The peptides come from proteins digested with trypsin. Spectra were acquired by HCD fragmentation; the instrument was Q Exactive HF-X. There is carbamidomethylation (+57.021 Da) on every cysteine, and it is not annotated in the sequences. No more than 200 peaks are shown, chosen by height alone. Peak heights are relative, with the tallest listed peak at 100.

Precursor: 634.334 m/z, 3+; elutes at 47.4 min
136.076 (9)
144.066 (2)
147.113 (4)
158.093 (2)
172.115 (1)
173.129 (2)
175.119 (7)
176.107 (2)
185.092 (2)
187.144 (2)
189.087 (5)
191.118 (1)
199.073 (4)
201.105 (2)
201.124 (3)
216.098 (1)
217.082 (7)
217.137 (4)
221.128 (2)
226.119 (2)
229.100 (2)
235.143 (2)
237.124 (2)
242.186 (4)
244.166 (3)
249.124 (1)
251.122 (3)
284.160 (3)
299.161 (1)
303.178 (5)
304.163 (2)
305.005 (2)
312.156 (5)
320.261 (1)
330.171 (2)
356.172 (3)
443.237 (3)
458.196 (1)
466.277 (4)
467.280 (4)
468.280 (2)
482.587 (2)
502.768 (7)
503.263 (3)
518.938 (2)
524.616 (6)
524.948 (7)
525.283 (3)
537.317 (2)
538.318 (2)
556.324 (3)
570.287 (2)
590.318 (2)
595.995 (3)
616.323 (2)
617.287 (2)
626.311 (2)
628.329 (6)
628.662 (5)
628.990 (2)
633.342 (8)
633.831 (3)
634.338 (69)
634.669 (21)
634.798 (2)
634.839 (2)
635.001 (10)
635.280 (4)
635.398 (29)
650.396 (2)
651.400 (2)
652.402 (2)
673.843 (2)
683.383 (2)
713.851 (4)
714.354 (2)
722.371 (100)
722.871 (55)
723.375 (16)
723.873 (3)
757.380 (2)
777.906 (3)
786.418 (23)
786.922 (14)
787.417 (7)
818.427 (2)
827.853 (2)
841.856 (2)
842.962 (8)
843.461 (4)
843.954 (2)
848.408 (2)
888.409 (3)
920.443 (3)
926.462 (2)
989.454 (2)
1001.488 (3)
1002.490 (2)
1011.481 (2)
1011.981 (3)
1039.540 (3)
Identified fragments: imm. Y at 136.076, y1-NH3 at 158.093, y1 at 175.119, a2 at 189.087, b2-H2O at 199.073, b2 at 217.082, PQ internal at 226.119, IK internal at 242.186, b3-H2O at 312.156, y4 at 443.237, y8++ at 502.768, y13+++ at 524.616, y13+++ isotope at 524.948, y13+++ 2nd isotope at 525.283, y5 at 556.324, y15+++ at 595.995, parent-H2O+++ at 628.329, parent-H2O+++ isotope at 628.662, parent+++ at 634.338, parent+++ isotope at 634.669, parent+++ 2nd isotope at 635.001, y11++ at 673.843, y12-NH3++ at 713.851, y12-NH3++ isotope at 714.354, y12++ at 722.371, y12++ isotope at 722.871, y12++ 2nd isotope at 723.375, y12++ 3rd isotope at 723.873, y13-NH3++ at 777.906, y13++ at 786.418, y13++ isotope at 786.922, y13++ 2nd isotope at 787.417, y14++ at 842.962, y14++ isotope at 843.461
Best hit: DTIKPQVDRYELPNGR
Assignment confidence: 99%
Mods: none; Calculated monoisotopic mass: 1899.9803 Da; Share of listed intensity explained: 70%; Cleavages seen: 9 of 15